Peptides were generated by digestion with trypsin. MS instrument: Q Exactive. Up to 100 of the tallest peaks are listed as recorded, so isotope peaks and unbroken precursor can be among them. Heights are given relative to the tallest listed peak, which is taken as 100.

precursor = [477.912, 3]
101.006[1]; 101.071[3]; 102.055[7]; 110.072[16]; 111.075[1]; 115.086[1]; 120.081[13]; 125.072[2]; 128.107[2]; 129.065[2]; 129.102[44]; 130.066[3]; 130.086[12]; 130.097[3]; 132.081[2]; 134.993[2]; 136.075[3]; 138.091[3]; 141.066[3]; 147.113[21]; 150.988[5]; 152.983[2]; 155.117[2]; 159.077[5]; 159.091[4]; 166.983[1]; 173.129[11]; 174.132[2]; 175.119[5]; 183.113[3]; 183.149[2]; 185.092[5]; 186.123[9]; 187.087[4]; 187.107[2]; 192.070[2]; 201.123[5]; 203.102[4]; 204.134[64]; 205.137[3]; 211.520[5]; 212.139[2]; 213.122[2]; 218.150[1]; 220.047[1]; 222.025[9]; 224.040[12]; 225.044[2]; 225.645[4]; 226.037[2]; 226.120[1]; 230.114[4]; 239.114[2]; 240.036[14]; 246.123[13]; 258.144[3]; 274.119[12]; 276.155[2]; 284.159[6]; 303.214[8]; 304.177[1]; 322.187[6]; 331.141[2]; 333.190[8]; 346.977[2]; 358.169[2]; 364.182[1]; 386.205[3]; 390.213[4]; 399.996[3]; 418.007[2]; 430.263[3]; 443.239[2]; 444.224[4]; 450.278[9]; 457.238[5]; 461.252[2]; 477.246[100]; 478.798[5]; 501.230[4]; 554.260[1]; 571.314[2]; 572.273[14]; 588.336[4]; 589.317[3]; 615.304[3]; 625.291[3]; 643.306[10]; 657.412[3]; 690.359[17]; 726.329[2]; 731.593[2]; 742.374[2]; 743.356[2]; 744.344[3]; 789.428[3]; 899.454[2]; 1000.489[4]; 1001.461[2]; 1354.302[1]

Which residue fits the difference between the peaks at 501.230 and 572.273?
Here the gap is 71.043, a match for alanine (A) with its residue mass of 71.037.

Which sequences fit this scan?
{"ADKADAAVTQQWK": "confident"}

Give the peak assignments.
| m/z | ion |
|---|---|
| 101.07 | imm(Q) |
| 129.10 | y1-18 |
| 130.09 | y1-17 |
| 147.11 | y1 |
| 159.08 | a2 |
| 159.09 | imm(W) |
| 185.09 | b4-17^2+ |
| 333.19 | y2 |
| 386.21 | b4 |
| 443.24 | y3-18 |
| 444.22 | y3-17 |
| 461.25 | y3 |
| 501.23 | b5 |
| 554.26 | b6-18 |
| 572.27 | b6 |
| 589.32 | y4 |
| 625.29 | b7-18 |
| 643.31 | b7 |
| 690.36 | y5 |
| 742.37 | b8 |
| 789.43 | y6 |

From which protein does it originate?
Ribosome biogenesis GTPase A (rbgA, O31743), residues 60 to 72.

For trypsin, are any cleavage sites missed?
1, after K3.

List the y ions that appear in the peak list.
y1, y2, y3, y4, y5 and y6.